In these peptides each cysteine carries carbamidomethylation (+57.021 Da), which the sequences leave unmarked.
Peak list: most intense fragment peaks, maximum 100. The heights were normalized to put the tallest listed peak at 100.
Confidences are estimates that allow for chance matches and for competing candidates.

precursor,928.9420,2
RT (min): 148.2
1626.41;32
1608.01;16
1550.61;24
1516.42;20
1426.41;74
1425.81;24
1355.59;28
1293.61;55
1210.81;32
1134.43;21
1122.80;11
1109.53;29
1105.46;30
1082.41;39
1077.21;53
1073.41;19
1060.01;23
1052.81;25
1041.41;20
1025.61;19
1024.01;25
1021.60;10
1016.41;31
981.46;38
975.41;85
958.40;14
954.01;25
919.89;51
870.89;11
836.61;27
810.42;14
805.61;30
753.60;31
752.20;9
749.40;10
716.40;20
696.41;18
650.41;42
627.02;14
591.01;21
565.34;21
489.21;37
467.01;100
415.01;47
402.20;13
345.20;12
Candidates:
1) AEDSVFVGDTLFSGSIGR (90%)
PTMs: none
Elemental formula: C81H125N21O29
Precursor mass error: -13.9 ppm
Matched intensity: 23%
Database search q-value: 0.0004
Protein match: Beta-lactamase domain protein (dsmv_1596, S7VDT5)
Taxon: Desulfococcus multivorans
Precursor neutral mass: 1855.869 Da
Matched peaks: [(345.20, "y3"), (489.21, "y5"), (836.61, "y8"), (1052.81, "y10"), (1109.53, "y11"), (1355.59, "y13"), (805.61, "b8"), (1021.60, "b10"), (1134.43, "b11"), (1425.81, "b14"), (1608.01, "b16-H2O"), (919.89, "parent-H2O++")]

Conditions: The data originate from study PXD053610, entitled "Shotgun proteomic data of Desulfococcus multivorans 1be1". In terms of species, the sample is from Desulfococcus multivorans DSM 2059. Proteolytic enzyme: trypsin. Mass spectrometer used: Bruker Daltonics amaZon series. MS2 resolution: low (0.5 m/z tolerance).